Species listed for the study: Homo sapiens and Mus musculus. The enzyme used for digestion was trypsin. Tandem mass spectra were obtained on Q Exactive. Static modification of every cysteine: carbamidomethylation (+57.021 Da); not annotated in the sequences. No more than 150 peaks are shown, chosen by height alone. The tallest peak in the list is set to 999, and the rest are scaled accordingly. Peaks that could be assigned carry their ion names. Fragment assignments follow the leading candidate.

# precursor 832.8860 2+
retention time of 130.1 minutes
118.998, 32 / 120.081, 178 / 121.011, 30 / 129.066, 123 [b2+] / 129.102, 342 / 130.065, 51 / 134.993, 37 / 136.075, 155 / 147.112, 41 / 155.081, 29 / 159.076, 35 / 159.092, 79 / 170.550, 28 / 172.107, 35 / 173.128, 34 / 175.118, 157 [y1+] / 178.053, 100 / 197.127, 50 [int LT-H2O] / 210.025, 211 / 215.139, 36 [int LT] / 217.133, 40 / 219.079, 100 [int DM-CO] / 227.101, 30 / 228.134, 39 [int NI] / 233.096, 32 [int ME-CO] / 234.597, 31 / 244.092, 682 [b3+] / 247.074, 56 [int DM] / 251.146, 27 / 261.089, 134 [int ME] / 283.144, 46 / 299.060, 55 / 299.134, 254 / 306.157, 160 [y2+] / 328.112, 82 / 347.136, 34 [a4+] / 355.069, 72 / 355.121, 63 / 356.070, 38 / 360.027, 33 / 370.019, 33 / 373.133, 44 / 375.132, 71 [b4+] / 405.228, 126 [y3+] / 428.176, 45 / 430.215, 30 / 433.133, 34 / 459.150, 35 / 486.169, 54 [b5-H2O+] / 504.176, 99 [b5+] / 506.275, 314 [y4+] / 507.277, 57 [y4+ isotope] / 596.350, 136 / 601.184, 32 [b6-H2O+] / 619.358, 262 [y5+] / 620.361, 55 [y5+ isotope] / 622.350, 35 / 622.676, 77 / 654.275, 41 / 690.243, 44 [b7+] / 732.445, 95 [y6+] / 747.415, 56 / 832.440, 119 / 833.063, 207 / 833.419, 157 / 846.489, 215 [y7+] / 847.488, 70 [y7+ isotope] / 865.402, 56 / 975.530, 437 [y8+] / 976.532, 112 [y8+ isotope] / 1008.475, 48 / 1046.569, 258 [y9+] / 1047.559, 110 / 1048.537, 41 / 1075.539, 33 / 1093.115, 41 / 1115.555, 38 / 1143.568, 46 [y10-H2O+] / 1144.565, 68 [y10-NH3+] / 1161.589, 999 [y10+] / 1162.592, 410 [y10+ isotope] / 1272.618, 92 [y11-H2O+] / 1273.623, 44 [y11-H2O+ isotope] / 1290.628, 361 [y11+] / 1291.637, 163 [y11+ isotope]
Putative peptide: AGDMEN[+0.9840]AENILTVMR
Match probability: 98%
Mass error: +1.7 ppm | Share of listed intensity explained: 63% | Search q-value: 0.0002 | Organism: Homo sapiens | Stretches of unproven order: A1-G2